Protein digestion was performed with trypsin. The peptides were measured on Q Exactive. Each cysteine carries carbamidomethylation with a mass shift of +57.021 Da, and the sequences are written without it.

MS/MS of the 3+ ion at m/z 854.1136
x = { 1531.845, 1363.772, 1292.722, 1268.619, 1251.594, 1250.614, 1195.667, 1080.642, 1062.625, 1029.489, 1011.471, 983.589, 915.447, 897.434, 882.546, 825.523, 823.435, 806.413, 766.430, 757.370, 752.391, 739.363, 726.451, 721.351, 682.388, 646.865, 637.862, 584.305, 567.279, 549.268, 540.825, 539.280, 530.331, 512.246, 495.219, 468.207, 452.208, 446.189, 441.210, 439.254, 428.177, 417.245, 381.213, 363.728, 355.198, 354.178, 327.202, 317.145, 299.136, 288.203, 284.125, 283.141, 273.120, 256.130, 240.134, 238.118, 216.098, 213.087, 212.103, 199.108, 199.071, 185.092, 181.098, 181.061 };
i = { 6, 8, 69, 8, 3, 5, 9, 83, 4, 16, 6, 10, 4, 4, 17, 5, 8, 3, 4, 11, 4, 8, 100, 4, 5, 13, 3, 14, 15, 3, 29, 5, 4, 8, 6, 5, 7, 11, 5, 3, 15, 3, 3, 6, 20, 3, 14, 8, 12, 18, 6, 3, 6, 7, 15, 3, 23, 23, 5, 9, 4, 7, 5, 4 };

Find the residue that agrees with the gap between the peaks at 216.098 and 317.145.
The gap is 101.047, which matches threonine (T), residue mass 101.048.

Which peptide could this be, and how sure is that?
SQTEPTISANPAAPDPTGVPVIEIR - 99%

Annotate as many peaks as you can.
181.098: internal PT-H2O, 185.092: internal PD-CO, 199.071: b2-NH3, 199.108: internal PT, 212.103: internal NP, 213.087: internal PD, 216.098: b2, 238.118: internal PTG-H2O, 240.134: internal PAA, 256.130: internal PTG, 273.120: internal SAN, 283.141: internal ANP, 284.125: internal APD, 288.203: y2, 299.136: b3-H2O, 317.145: b3, 354.178: internal ANPA, 355.198: internal PTGV, 363.728: y6^2, 417.245: y3, 428.177: b4-H2O, 439.254: internal PVIE, 446.189: b4, 468.207: internal PDPTG, 530.331: y4, 540.825: y10^2, 549.268: internal PAAPDP, 567.279: internal PDPTGV, 584.305: internal PTISAN, 637.862: y12-H2O^2, 646.865: y12^2, 682.388: y13^2, 726.451: y6, 739.363: b7-H2O, 757.370: b7, 766.430: y15^2, 825.523: y7, 882.546: y8, 897.434: b9-H2O, 915.447: b9, 983.589: y9, 1011.471: b10-H2O, 1029.489: b10, 1062.625: y10-H2O, 1080.642: y10, 1195.667: y11, 1250.614: b13-H2O, 1251.594: b13-NH3, 1268.619: b13, 1292.722: y12, 1363.772: y13, 1531.845: y15

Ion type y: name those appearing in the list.
y2, y3, y4, y6, y7, y8, y9, y10, y11, y12, y13 and y15.

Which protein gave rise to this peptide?
Amino acid ABC transporter ATP-binding protein, PAAT family (Pden_3706, A1B8C9), residues 2 to 26.

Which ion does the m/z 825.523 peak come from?
m/z 825.523 = y7; the last 7 residues (VPVIEIR), charge 1+.

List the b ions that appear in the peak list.
b2, b3, b4, b7, b9, b10 and b13.